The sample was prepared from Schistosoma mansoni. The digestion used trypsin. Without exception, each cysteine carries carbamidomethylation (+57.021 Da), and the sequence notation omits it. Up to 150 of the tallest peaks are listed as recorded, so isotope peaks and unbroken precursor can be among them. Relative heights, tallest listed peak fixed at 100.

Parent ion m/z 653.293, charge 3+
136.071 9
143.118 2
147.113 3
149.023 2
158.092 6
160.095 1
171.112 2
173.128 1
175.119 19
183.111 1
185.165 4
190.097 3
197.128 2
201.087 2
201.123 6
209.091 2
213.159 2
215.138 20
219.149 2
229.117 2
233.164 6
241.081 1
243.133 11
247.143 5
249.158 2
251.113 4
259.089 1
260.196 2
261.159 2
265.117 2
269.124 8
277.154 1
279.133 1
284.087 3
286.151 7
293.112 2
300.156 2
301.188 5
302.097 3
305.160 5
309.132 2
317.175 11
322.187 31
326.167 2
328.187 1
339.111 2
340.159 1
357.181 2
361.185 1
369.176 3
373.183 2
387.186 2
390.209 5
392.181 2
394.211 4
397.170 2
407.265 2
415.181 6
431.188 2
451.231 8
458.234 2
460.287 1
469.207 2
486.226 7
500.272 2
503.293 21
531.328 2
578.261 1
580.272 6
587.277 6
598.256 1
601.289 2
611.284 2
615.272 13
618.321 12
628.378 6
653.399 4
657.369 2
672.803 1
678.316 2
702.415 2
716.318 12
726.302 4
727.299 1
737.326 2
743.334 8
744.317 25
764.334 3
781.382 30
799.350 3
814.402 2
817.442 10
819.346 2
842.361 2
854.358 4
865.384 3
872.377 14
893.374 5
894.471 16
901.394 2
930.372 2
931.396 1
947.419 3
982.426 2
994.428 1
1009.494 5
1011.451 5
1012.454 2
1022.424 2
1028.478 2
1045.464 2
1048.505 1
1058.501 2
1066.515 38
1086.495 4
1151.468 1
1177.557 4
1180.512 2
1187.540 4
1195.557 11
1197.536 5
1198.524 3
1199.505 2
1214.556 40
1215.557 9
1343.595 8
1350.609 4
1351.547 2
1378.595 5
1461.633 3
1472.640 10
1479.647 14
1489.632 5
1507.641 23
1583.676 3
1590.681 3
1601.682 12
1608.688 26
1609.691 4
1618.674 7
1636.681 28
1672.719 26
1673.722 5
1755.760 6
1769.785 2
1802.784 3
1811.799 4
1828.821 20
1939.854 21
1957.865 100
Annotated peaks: [(158.092, "y(1)-NH3"), (175.119, "y(1)"), (201.087, "internal AE"), (241.081, "internal EE-H2O"), (259.089, "internal EE"), (265.117, "internal EY-CO"), (269.124, "b(2)-NH3"), (286.151, "b(2)"), (293.112, "internal EY"), (305.160, "y(2)-NH3"), (322.187, "y(2)"), (340.159, "b(3)-NH3"), (451.231, "y(3)"), (458.234, "a(4)"), (469.207, "b(4)-NH3"), (486.226, "b(4)"), (580.272, "y(4)"), (587.277, "a(5)"), (615.272, "b(5)"), (716.318, "a(6)"), (726.302, "b(6)-H2O"), (727.299, "b(6)-H2O 13C"), (743.334, "y(5)"), (744.317, "b(6)"), (854.358, "y(6)-H2O"), (872.377, "y(6)"), (1011.451, "y(7)-NH3"), (1012.454, "y(7)-NH3 13C"), (1028.478, "y(7)"), (1058.501, "a(8)"), (1086.495, "b(8)"), (1197.536, "b(9)-H2O"), (1214.556, "y(8)"), (1215.557, "y(8) 13C"), (1343.595, "y(9)"), (1350.609, "a(10)"), (1378.595, "b(10)"), (1472.640, "y(10)"), (1479.647, "a(11)"), (1489.632, "b(11)-H2O"), (1507.641, "b(11)"), (1583.676, "y(11)-H2O"), (1601.682, "y(11)"), (1608.688, "a(12)"), (1609.691, "a(12) 13C"), (1618.674, "b(12)-H2O"), (1636.681, "b(12)"), (1672.719, "y(12)"), (1673.722, "y(12) 13C"), (1811.799, "y(13)-NH3"), (1828.821, "y(13)"), (1957.865, "precursor")]
Candidate: ERAEEEWREYEEFR, very high, 99%
PTMs: none
Theoretical neutral mass: 1956.8602 Da
Measured neutral mass: 1956.857 Da
Order not shown by the fragments: none